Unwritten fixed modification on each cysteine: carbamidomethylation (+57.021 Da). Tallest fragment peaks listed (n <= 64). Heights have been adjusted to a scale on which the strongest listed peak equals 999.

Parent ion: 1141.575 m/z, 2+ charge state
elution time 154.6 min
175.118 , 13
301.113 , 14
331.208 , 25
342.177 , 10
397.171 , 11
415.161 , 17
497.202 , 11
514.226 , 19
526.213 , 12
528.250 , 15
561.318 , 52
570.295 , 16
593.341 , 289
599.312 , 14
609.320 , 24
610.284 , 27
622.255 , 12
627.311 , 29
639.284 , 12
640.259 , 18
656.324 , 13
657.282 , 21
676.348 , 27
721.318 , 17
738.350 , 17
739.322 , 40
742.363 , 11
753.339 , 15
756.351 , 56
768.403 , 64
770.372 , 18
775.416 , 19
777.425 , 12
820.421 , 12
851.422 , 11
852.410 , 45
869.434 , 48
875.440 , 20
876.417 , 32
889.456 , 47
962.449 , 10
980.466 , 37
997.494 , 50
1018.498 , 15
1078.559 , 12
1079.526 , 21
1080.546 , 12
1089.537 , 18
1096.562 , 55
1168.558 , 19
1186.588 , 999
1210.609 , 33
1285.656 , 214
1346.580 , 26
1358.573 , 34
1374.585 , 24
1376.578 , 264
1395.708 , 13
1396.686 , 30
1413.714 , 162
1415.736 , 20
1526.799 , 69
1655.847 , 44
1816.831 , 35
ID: VNQGDLEIQVPAENVDMVGVR, very strong, 99%
Modified residues: none
Elemental formula: C96H160N28O34S
Monoisotopic mass: 2281.1372 Da
Observed mass: 2281.135 Da
Order not fixed by the main ion series: V1-Q3, G4-D5, M17-V18, G19-V20
What each peak is: y11 (1186.588), y12 (1285.656), y13 (1413.714), y14 (1526.799), b7 (756.351), b10 (1096.562), y5 (561.318), b9 (997.494), b8 (869.434), y8 (889.456), b8-NH3 (852.410), y15 (1655.847), b7-NH3 (739.322), b9-NH3 (980.466), y13-NH3 (1396.686), b6 (627.311), y6 (676.348), b6-NH3 (610.284), y3 (331.208), y7 (775.416), b5 (514.226), y10 (1089.537), y9 (1018.498), a6 (599.312), QGD internal (301.113), y13-H2O (1395.708), y1 (175.118), b10-H2O (1078.559), b5-NH3 (497.202), b8-H2O (851.422), b3 (342.177)

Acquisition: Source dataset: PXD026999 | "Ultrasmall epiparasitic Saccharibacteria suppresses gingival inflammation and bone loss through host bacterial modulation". Biological source: Schaalia odontolytica. Proteins were proteolysed with trypsin. Source instrument: Orbitrap Fusion.